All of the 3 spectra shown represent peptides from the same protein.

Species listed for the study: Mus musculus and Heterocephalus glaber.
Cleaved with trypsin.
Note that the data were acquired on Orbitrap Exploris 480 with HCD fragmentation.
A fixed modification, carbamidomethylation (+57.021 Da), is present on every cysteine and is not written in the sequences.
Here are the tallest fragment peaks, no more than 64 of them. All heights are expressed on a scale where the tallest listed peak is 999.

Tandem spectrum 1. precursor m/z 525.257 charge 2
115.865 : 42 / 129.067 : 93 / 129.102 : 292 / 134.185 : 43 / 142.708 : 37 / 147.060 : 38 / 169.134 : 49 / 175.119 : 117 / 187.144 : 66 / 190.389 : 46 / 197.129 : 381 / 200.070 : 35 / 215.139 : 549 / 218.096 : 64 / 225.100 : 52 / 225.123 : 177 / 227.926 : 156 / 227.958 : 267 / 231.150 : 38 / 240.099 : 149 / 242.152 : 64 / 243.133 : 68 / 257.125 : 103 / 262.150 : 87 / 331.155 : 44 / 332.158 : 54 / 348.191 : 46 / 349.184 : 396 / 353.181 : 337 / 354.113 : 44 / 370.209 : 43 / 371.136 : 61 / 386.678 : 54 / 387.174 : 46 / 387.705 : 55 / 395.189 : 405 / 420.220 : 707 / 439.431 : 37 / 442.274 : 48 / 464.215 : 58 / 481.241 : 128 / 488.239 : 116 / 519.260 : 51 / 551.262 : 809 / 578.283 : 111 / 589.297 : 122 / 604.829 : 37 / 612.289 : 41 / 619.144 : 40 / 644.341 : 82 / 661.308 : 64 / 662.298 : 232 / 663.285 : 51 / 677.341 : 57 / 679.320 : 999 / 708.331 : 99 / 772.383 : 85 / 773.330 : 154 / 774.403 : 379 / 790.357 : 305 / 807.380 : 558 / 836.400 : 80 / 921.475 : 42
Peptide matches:
#1 ELQQMASSR - 99%
Peak assignments: {"y1": 175.119, "a2": 215.139, "b2-18": 225.123, "internal LQ": 242.152, "b2": 243.133, "internal QQ": 257.125, "y2": 262.150, "y6-18^2+": 331.155, "y3-17": 332.158, "y3": 349.184, "b3-18": 353.181, "internal LQQ": 370.209, "y7-18^2+": 395.189, "y4": 420.220, "b4-18": 481.241, "y5": 551.262, "y6-18": 661.308, "y6-17": 662.298, "y6": 679.320, "y7-17": 790.357, "y7": 807.380}

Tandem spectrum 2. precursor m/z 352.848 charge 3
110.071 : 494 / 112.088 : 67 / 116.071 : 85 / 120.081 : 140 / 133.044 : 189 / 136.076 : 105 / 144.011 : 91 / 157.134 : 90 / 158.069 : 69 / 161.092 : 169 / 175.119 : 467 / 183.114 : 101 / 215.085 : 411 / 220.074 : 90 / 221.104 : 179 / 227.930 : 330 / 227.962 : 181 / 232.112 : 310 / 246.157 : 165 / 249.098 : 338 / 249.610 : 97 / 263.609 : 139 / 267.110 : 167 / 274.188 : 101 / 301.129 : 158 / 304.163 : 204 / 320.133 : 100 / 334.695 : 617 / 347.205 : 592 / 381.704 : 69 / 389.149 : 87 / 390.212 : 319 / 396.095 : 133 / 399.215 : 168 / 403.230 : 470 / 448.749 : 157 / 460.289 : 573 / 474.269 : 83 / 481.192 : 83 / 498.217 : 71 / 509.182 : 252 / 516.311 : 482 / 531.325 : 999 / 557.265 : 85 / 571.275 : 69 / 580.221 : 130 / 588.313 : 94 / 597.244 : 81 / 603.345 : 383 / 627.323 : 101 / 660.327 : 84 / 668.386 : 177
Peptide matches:
#1 CVEHALTAR - 99%
Peak assignments: {"imm(H)": 110.071, "imm(R-17)": 112.088, "a1": 133.044, "y1": 175.119, "a2": 232.112, "y2": 246.157, "internal EH-18": 249.098, "b4^2+": 263.609, "internal EH": 267.110, "y6^2+": 334.695, "y3": 347.205, "b3": 389.149, "y7-18^2+": 390.212, "y7^2+": 399.215, "y8^2+": 448.749, "y4": 460.289, "y5": 531.325, "b5": 597.244, "y6": 668.386}

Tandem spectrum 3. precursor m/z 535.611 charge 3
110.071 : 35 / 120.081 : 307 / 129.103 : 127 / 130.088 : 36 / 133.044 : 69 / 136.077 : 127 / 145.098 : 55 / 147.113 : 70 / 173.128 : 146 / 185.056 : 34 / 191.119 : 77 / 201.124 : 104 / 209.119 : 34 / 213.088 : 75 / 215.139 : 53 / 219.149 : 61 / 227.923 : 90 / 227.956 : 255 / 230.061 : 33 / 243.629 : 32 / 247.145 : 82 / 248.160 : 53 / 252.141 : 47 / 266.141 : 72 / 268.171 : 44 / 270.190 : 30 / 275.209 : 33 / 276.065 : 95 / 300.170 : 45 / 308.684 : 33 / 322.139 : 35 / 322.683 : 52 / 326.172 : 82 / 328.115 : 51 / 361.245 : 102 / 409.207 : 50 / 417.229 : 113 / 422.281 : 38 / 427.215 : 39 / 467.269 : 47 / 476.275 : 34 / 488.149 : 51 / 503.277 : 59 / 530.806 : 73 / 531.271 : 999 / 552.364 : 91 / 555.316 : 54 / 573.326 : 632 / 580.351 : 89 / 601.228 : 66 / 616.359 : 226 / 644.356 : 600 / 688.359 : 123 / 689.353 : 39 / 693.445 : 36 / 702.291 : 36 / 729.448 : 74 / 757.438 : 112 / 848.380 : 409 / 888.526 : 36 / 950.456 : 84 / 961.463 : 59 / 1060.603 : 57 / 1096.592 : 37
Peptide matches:
#1 RLM(+15.99)NLICDPDLTK - 99%
Peak assignments: {"y1-18": 129.103, "y1-17": 130.088, "imm(C(cam))": 133.044, "y1": 147.113, "b3^2+": 209.119, "internal DP": 213.088, "internal LT": 215.139, "y2": 248.160, "b4^2+": 266.141, "b2": 270.190, "internal CD": 276.065, "b5^2+": 322.683, "internal PDL": 326.172, "internal DPD": 328.115, "y3": 361.245, "b3": 417.229, "y4": 476.275, "internal CDPD": 488.149, "a4": 503.277, "b4": 531.271, "y5-18": 555.316, "y5": 573.326, "a5": 616.359, "b5": 644.356, "y6": 688.359, "b6-64": 693.445, "a6": 729.448, "b6": 757.438, "y7": 848.380, "y8": 961.463}

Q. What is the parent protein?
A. 11-cis retinol dehydrogenase (Rdh5, G5BBA6, Heterocephalus glaber).

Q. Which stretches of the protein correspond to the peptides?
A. ELQQMASSR (67-75), RLMNLICDPDLTK (251-263), CVEHALTAR (267-275).

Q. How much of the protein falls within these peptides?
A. Together they cover 31 out of 318 residues (10%).